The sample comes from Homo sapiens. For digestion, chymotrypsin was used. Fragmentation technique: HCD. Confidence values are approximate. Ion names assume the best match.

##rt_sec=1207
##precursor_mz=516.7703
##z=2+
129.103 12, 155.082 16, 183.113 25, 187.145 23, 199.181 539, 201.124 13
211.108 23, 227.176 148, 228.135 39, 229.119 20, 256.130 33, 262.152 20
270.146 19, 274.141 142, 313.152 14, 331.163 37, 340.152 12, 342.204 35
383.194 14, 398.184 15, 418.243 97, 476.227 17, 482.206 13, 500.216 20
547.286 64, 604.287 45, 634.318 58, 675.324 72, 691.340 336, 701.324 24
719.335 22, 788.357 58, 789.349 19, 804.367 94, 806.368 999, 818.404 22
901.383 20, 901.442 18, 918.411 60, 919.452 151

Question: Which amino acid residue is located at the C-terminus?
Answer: Serine, S.

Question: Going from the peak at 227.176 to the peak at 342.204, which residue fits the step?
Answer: It works out to 115.028, which fits aspartate (D) (residue mass 115.027).

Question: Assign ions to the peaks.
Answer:
ion	m/z
y2	262.152
y4	418.243
y5	547.286
y6	634.318
y7	691.340
y8	806.368
y9	919.452
b2	227.176
b3	342.204
y8-H2O	788.357
y8-NH3	789.349
y9-H2O	901.442
a2	199.181
internal-LD-CO	201.124
internal-LD	229.119

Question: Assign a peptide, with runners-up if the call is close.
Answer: LLDGSEGVRS [99%]